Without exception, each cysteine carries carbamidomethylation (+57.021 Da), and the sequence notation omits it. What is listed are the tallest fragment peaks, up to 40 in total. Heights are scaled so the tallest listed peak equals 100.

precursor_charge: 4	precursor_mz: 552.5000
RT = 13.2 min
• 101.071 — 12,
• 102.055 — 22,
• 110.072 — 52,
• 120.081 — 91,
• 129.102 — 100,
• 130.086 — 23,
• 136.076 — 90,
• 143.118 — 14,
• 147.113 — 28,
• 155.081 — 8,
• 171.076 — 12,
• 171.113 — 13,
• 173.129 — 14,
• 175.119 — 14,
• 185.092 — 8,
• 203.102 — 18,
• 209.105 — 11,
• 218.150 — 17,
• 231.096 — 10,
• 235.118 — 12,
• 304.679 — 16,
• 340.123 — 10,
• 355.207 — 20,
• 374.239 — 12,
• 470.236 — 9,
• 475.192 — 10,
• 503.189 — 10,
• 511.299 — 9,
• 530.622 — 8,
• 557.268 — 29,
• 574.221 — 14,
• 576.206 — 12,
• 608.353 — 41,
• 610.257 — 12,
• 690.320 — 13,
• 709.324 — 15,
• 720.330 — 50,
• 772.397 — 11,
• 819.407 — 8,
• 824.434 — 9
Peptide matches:
1. KGDCDKTYGSEFVYSDHAK - 99%
PTMs: only the fixed ones
Formula: C95H139N25O34S
Calculated mass: 2205.9637 Da
Intensity explained: 67%
Cleavages seen: 9 of 18
Measured neutral mass: 2205.971 Da
Order not shown by the fragments: K1-C4, K6-F12
Fragment annotation: 129.102 (y1-H2O); 120.081 (F immonium); 136.076 (Y immonium); 110.072 (H immonium); 720.330 (y6); 557.268 (y5); 147.113 (y1); 130.086 (y1-NH3); 102.055 (E immonium); 355.207 (y3); 218.150 (y2); 576.206 (b5); 209.105 (internal HA); 340.123 (internal SDH); 503.189 (internal YSDH); 231.096 (b4^2); 470.236 (y4); 819.407 (y7)

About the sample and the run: The sample comes from Homo sapiens. Conditions of this sample: strain: HUVEC (primary human umbilical vein endothelial cells); material: endothelial cells; treatment: interleukin 1-beta; extract: nuclear protein fraction; method: label-free DDA, Q Exactive. Digestion: trypsin. Dissociation method: HCD.